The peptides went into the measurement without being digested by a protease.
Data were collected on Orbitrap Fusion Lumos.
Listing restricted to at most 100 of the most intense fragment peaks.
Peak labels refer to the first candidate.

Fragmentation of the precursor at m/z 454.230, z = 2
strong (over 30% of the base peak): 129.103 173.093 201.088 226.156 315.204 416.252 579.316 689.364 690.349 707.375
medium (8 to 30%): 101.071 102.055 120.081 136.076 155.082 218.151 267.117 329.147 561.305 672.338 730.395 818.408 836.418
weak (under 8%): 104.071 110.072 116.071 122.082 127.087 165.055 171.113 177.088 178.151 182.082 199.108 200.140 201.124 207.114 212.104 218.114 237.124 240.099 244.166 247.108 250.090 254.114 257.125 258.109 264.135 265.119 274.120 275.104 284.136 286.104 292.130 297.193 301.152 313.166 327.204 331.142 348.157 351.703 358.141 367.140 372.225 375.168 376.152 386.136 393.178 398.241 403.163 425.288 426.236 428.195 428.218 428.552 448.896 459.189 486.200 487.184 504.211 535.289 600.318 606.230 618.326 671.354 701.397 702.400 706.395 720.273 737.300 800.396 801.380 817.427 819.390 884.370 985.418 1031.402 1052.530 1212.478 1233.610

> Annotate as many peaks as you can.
{"y2 +KA": 218.15, "y3 +P": 315.20, "y4 +T": 416.25, "y5 +Y": 579.32, "y6 +Q": 707.38, "y7 +E": 836.42, "b2 +AE": 201.09, "b3 +Q": 329.15, "b7": 818.41, "y2-H2O": 200.14, "y2-NH3": 201.12, "y3-H2O": 297.19, "y4-H2O": 398.24, "y5-H2O": 561.31, "y6-H2O": 689.36, "y6-NH3": 690.35, "y7-NH3": 819.39, "b7-H2O": 800.40, "b7-NH3": 801.38, "a2": 173.09, "a3": 301.15, "internal TP-CO": 171.11, "internal TP": 199.11, "internal PK": 226.16, "internal YT-CO": 237.12, "internal EQ-H2O": 240.10, "internal YT-H2O": 247.11, "internal EQ": 258.11, "internal QY-CO": 264.14, "internal YT": 265.12, "internal QY": 292.13, "internal TPK": 327.20, "internal QYT-H2O": 375.17, "internal QYT": 393.18, "Imm-Q": 101.07, "Imm-E": 102.06, "Imm-Y": 136.08}

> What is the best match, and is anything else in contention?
{"AEQYTPKA": "99%"}

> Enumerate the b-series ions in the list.
b2, b3 and b7.

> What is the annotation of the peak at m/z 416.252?
The peak at m/z 416.252 comes from y4, that is, the last 4 residues (TPKA), charge 1+.

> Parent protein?
Fatty acid synthase (FASN, P49327), residues 2430 to 2437.